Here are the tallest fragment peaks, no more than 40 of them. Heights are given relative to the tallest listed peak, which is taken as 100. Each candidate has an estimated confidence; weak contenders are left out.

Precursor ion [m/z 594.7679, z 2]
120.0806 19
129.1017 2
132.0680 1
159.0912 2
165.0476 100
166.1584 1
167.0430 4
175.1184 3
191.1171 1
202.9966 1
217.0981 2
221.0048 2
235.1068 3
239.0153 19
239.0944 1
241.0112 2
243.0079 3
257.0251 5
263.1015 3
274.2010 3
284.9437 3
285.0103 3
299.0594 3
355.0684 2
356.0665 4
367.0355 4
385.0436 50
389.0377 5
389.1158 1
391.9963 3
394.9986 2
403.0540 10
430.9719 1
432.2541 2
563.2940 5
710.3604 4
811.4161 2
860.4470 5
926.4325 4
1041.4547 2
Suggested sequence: FDDTFMTGVR 90%
Modifications: none
Calculated monoisotopic mass: 1187.5281 Da
Error: -5.8 ppm
Share of listed intensity explained: 16%
Cleavages seen: 7 of 9
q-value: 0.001
Neutral mass: 1187.521 Da
Interpreted peaks: y1 (175.1184) | y4 (432.2541) | y5 (563.2940) | y6 (710.3604) | y7 (811.4161) | y8 (926.4325) | y9 (1041.4547) | b2 (263.1015) | a2 (235.1068) | imm F (120.0806)

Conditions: Digested with trypsin. Spectra from Q Exactive. Charge deconvolution was applied to those fragments whose charge was readable.